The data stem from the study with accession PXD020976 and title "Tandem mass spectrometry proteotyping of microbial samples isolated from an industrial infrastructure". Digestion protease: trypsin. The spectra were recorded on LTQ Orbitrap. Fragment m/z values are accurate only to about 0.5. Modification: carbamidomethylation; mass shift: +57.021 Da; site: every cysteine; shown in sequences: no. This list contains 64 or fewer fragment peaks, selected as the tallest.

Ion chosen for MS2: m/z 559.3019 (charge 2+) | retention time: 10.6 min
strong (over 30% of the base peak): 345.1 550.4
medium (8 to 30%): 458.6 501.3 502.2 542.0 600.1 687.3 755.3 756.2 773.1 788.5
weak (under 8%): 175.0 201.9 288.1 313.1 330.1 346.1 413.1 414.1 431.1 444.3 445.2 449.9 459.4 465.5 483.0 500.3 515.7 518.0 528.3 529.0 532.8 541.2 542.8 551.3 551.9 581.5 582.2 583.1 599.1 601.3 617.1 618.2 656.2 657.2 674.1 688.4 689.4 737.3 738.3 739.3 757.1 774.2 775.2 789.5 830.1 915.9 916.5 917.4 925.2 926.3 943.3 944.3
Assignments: 175.0 -> y1 +R, 288.1 -> y2 +I, 345.1 -> y3 +G, 444.3 -> y4 +V, 501.3 -> y5 +G, 687.3 -> y7 +SV, 788.5 -> y8 +T, 916.5 -> y9 +Q, 458.6 -> y9^2, 330.1 -> b3 +SNQ, 431.1 -> b4 +T, 518.0 -> b5 +S, 617.1 -> b6 +V, 674.1 -> b7 +G, 773.1 -> b8 +V, 830.1 -> b9 +G, 943.3 -> b10 +I, 582.2 -> y6-H2O, 414.1 -> b4-NH3, 500.3 -> b5-H2O, 599.1 -> b6-H2O, 755.3 -> b8-H2O, 925.2 -> b10-H2O, 926.3 -> b10-NH3, 600.1 -> y6 or b6-NH3, 550.4 -> p-H2O^2, 445.2 -> y4 M+1, 502.2 -> y5 M+1, 618.2 -> b6 M+1, 688.4 -> y7 M+1, 774.2 -> b8 M+1, 789.5 -> y8 M+1, 917.4 -> y9 M+1, 944.3 -> b10 M+1
Ranking:
1. SNQTSVGVGIR (near certain, 99%)
Elemental formula: C45H80N16O17 | Error: +0.5 ppm | Cleavages seen: 9 of 10 | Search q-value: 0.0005 | Residues whose order the peaks leave open: S1-N2